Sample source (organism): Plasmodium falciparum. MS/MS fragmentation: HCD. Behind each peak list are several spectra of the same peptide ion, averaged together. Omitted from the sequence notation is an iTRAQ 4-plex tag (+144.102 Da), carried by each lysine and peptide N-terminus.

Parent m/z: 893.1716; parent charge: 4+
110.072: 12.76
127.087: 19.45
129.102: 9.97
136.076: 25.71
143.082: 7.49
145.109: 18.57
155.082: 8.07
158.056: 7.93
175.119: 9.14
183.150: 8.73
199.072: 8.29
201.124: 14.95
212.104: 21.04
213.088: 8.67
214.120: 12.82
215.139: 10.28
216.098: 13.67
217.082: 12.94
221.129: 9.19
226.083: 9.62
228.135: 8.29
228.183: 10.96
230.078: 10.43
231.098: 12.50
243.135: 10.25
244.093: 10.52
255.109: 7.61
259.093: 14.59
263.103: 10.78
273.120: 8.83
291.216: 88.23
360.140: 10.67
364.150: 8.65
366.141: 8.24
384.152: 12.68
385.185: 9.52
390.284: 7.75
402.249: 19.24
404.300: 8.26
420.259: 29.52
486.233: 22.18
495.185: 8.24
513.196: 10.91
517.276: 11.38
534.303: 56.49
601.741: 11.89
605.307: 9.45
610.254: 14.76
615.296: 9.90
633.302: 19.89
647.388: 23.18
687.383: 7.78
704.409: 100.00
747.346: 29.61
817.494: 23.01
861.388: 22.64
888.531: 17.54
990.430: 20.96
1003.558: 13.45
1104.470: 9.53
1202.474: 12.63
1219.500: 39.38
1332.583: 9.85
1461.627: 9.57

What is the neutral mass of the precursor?
It comes to 3568.657 Da, via (m/z − 1.00728) × 4.

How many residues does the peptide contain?
Its length is 29 residues.

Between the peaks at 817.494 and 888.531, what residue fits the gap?
The residue mass of alanine (A) is 71.037, which matches the gap of 71.037.

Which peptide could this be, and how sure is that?
E[-18.0106]ETFNNENDIEGNTEEIVDTFDALGLNEK (99%)

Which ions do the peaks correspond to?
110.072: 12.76 unknown
127.087: 19.45 unknown
129.102: 9.97 unknown
136.076: 25.71 unknown
143.082: 7.49 unknown
145.109: 18.57 tag ion
155.082: 8.07 unknown
158.056: 7.93 unknown
175.119: 9.14 unknown
183.150: 8.73 unknown
199.072: 8.29 int. DT-H2O
201.124: 14.95 unknown
212.104: 21.04 unknown
213.088: 8.67 int. ET-H2O
214.120: 12.82 unknown
215.139: 10.28 int. IE-CO
216.098: 13.67 int. NT
217.082: 12.94 int. DT
221.129: 9.19 unknown
226.083: 9.62 int. NE-H2O
228.135: 8.29 int. LN
228.183: 10.96 unknown
230.078: 10.43 int. ND
231.098: 12.50 int. ET
243.135: 10.25 int. IE
244.093: 10.52 int. NE
255.109: 7.61 int. GNT-H2O
259.093: 14.59 int. EE
263.103: 10.78 int. FD
273.120: 8.83 int. GNT
291.216: 88.23 y1+
360.140: 10.67 int. TEE
364.150: 8.65 int. DTF
366.141: 8.24 unknown
384.152: 12.68 unknown
385.185: 9.52 b2+
390.284: 7.75 unknown
402.249: 19.24 y2-H2O+
404.300: 8.26 unknown
420.259: 29.52 y2+
486.233: 22.18 b3+
495.185: 8.24 unknown
513.196: 10.91 unknown
517.276: 11.38 y3-NH3+
534.303: 56.49 y3+
601.741: 11.89 unknown
605.307: 9.45 a4+
610.254: 14.76 unknown
615.296: 9.90 b4-H2O+
633.302: 19.89 b4+
647.388: 23.18 y4+
687.383: 7.78 y5-NH3+
704.409: 100.00 y5+
747.346: 29.61 b5+
817.494: 23.01 y6+
861.388: 22.64 b6+
888.531: 17.54 y7+
990.430: 20.96 b7+
1003.558: 13.45 y8+
1104.470: 9.53 b8+
1202.474: 12.63 b9-NH3+
1219.500: 39.38 b9+
1332.583: 9.85 b10+
1461.627: 9.57 b11+